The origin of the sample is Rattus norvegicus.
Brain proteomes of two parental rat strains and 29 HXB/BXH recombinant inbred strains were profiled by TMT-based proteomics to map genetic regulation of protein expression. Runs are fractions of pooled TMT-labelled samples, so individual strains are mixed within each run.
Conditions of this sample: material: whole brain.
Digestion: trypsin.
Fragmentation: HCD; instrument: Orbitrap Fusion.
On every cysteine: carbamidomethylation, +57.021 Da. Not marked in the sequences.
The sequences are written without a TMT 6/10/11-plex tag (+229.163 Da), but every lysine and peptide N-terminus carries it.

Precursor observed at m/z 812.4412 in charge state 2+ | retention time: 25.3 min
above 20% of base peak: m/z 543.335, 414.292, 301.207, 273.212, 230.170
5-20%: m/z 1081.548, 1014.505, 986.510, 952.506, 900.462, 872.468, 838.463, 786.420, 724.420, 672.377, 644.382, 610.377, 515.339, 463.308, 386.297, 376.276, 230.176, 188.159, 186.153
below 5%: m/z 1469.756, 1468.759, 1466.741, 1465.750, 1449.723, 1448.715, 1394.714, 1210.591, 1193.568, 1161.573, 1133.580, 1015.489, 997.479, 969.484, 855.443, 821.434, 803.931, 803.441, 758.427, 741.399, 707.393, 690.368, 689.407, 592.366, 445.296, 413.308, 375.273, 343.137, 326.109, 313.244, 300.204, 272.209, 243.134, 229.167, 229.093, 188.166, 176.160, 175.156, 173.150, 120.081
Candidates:
1. AIEENNNFSK - 0.70
2. ALEENNNFSK - 0.30
Mass alone cannot separate the I and L versions.
Fragment matches (best match): 120.08: immonium F, 229.09: int NN, 230.17: intact tag, 243.13: int IE, 273.21: a1, 301.21: b1, 343.14: int NNN, 376.28: y1, 386.30: a2, 414.29: b2, 445.30: y2-H2O, 463.31: y2, 515.34: a3, 543.34: b3, 592.37: y3-H2O, 610.38: y3, 644.38: a4, 672.38: b4, 707.39: y4-NH3, 724.42: y4, 758.43: a5, 786.42: b5, 803.44: prec-H2O++, 803.93: prec-NH3++, 821.43: y5-NH3, 838.46: y5, 872.47: a6, 900.46: b6, 952.51: y6, 986.51: a7, 997.48: b7-NH3, 1014.51: b7, 1081.55: y7, 1133.58: a8, 1161.57: b8, 1193.57: y8-NH3, 1210.59: y8